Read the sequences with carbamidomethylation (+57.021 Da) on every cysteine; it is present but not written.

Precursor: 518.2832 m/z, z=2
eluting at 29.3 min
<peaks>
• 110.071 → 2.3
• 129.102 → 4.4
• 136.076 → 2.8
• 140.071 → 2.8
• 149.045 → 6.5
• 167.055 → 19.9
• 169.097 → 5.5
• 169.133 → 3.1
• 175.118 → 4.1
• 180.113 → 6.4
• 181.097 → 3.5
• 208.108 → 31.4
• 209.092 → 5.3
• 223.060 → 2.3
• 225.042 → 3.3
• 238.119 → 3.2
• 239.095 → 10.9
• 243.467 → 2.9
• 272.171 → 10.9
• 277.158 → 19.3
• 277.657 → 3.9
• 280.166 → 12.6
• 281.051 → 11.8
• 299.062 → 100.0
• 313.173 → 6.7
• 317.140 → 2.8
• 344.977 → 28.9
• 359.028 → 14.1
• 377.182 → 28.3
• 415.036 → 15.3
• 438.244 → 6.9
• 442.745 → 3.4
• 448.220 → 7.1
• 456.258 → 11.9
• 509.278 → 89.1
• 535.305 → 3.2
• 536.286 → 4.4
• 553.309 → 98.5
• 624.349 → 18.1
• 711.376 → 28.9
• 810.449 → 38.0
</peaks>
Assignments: 175.118 y1 +R, 272.171 y2 +P, 456.258 y4 +PS, 553.309 y5 +P, 277.158 y5++, 624.349 y6 +A, 711.376 y7 +S, 810.449 y8 +V, 438.244 y4-H2O, 535.305 y5-H2O, 536.286 y5-NH3, 208.108 b2-H2O, 209.092 b2-NH3, 509.278 parent-H2O++, 169.097 AP internal
Call: QPVSAPPSPR, probability 0.99
Modified residues: none
Molecular formula: C45H74N14O14
Calculated mass: 1034.5509 Da
Precursor error: +0.9 ppm
Explained intensity: 55%
Bond coverage: 7 of 9
Taxon: Homo sapiens

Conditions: Species: Homo sapiens. Ions fragmented via HCD.